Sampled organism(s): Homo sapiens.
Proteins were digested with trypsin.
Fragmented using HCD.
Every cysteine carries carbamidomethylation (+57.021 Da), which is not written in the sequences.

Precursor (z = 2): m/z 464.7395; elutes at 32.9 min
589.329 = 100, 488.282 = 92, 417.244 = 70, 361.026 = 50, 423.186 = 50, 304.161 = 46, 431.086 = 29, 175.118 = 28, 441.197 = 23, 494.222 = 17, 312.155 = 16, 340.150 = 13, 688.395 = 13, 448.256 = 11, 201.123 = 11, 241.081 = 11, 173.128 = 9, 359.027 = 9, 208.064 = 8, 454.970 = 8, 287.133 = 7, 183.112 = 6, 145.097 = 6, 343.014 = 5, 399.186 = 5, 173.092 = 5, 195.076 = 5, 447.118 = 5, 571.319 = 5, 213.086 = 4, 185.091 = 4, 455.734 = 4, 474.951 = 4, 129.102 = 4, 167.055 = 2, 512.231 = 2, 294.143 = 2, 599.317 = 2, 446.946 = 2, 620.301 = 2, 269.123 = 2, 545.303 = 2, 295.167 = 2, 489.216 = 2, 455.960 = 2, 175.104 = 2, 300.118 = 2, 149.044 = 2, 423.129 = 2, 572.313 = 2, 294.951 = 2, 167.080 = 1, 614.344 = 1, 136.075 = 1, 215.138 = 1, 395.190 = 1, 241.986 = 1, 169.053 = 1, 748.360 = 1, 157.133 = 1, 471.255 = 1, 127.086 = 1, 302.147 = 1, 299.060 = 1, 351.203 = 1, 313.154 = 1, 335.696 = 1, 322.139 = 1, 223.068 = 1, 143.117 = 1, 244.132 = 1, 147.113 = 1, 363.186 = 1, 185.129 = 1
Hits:
* [-17.0265]-QEVTAIER, 99%
Modified residues: cyclisation to pyroglutamate on the N-terminus
Calculated monoisotopic mass: 927.4662 Da
Precursor mass error: -1.8 ppm
Intensity explained: 74%
Bond coverage: 6 of 7
Protein match: Protein FAM114A2 (FAM114A2, Q9NRY5)
Residues: 406-413
Organism: Homo sapiens
Precursor neutral mass: 927.464 Da
Interpreted peaks:
* 145.097 = internal TA-CO
* 157.133 = internal AI-CO
* 173.092 = internal TA
* 173.128 = internal VT-CO
* 175.118 = y1
* 183.112 = internal VT-H2O
* 185.129 = internal AI
* 201.123 = internal VT
* 213.086 = a2
* 223.068 = b2-H2O
* 241.081 = b2
* 287.133 = y2-NH3
* 295.167 = y5++
* 304.161 = y2
* 312.155 = a3
* 322.139 = b3-H2O
* 335.696 = y6-H2O++
* 340.150 = b3
* 417.244 = y3
* 423.186 = b4-H2O
* 441.197 = b4
* 455.734 = precursor-H2O++
* 471.255 = y4-NH3
* 488.282 = y4
* 494.222 = b5-H2O
* 512.231 = b5
* 571.319 = y5-H2O
* 589.329 = y5
* 688.395 = y6